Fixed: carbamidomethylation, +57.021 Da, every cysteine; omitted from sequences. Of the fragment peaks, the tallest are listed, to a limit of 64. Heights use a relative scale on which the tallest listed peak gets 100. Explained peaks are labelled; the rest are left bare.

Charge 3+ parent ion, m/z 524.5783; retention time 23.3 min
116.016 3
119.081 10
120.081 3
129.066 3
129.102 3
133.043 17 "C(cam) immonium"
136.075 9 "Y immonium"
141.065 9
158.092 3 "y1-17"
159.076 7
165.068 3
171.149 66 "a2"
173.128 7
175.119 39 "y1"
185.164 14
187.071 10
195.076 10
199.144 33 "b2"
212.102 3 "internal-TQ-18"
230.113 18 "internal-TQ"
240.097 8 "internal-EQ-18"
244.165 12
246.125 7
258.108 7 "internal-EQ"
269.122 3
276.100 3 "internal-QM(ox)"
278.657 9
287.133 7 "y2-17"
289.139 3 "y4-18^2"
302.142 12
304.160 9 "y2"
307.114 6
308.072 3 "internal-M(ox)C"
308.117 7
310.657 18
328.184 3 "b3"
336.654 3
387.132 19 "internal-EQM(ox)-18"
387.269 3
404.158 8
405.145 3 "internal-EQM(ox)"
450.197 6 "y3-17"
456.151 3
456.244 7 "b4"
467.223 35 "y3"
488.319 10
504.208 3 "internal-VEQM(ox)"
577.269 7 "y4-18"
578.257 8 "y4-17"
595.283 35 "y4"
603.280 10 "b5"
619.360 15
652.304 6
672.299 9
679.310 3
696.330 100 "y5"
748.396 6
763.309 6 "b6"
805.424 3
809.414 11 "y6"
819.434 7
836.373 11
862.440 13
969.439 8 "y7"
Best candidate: VVEQM(ox)CITQYER 0.99
Mods: oxidation on M5
Chemical formula: C65H106N18O23S2
Intensity explained: 65%
Species: Homo sapiens
Order not shown by the fragments: none

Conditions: The sample comes from Homo sapiens. The sample: material: urine; clinical group: healthy; extract: protein fraction (ultrafiltration retentate, digested); fraction: fraction 3-5; method: LC-MS/MS, Q Exactive. Frag. method: HCD.